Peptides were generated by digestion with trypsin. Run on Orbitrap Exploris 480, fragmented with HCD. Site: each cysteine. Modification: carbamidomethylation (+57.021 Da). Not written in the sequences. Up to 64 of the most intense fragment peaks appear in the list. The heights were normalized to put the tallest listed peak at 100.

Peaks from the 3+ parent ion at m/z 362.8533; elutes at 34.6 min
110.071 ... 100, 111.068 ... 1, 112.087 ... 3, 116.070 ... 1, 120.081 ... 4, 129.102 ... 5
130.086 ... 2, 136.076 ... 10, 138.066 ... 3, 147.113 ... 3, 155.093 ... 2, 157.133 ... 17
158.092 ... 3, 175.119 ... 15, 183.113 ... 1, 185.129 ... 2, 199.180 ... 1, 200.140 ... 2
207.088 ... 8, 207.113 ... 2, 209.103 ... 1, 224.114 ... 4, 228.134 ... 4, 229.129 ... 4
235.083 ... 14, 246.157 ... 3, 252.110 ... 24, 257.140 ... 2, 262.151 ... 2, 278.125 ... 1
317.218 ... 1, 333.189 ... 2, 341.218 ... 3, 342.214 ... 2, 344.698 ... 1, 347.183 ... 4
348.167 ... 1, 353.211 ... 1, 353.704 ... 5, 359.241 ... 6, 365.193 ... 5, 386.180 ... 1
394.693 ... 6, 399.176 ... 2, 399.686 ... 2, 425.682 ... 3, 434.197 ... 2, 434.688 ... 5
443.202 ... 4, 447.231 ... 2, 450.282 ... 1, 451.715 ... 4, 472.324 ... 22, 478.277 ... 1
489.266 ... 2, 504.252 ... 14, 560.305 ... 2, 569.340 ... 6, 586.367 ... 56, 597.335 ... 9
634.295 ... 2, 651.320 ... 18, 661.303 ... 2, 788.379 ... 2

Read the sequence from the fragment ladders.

The precursor, m/z 362.8533 with charge state 3+, has neutral mass 1085.538 Da.

y ions: C-terminus first, starting mass water plus a proton (19.018):
y1 175.119: +156.101 = R
y2 262.151: +87.032 = S
y3 333.189: +71.038 = A
y4 447.231: +114.042 = N
y5 504.252: +57.021 = G
y6 651.320: +147.068 = F
y7 788.379: +137.059 = H
MH+ exceeds the last y ion by 298.17, corresponding to a gap that this step does not resolve

Result: (298.17 Da)HFGNASR, incomplete where a mass is shown.

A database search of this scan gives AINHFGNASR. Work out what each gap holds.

298.17: AIN, 298.164 by calculation
The peptide's calculated mass is 1085.537 Da.

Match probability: 0.99
Annotation:
- 110.071: immonium H
- 112.087: immonium R-NH3
- 120.081: immonium F
- 157.133: a2
- 158.092: y1-NH3
- 175.119: y1
- 185.129: b2
- 200.140: int. IN-CO
- 224.114: int. NH-CO
- 228.134: int. IN
- 252.110: int. NH
- 262.151: y2
- 333.189: y3
- 365.193: int. INH
- 386.180: y7-NH3++
- 394.693: y7++
- 399.176: int. NHF
- 443.202: y8-NH3++
- 447.231: y4
- 451.715: y8++
- 504.252: y5
- 634.295: y6-NH3
- 651.320: y6
- 788.379: y7